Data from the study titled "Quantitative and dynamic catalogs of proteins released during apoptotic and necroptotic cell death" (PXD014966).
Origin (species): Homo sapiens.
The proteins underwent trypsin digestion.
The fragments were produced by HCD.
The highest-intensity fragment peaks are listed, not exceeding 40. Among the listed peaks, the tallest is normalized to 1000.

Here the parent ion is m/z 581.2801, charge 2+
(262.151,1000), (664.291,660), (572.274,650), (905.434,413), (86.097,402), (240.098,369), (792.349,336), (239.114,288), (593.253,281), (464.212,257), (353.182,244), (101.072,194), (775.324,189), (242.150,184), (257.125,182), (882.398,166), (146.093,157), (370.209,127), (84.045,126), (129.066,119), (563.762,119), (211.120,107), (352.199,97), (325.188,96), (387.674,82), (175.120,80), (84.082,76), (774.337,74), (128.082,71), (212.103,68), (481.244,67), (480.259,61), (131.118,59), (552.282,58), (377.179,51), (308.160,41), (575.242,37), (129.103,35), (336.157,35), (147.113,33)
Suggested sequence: QQLQAESDSR, confident, 99%
Mods: none
Molecular formula: C45H76N16O20
Monoisotopic mass: 1160.5422 Da
Explained intensity: 87%
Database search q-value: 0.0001
Observed mass: 1160.546 Da
Ions assigned: 175.120: y1 +R, 262.151: y2 +S, 377.179: y3 +D, 464.212: y4 +S, 593.253: y5 +E, 664.291: y6 +A, 792.349: y7 +Q, 905.434: y8 +L, 257.125: b2 +QQ, 370.209: b3 +L, 575.242: y5-H2O, 774.337: y7-H2O, 775.324: y7-NH3, 387.674: y7-H2O 2+, 239.114: b2-H2O, 240.098: b2-NH3, 352.199: b3-H2O, 353.182: b3-NH3, 480.259: b4-H2O, 481.244: b4-NH3, 552.282: b5-NH3, 882.398: b8-H2O, 101.072: a1, 572.274: p-H2O 2+, 242.150: QL internal, 84.045: immonium E-H2O, 86.097: immonium L/I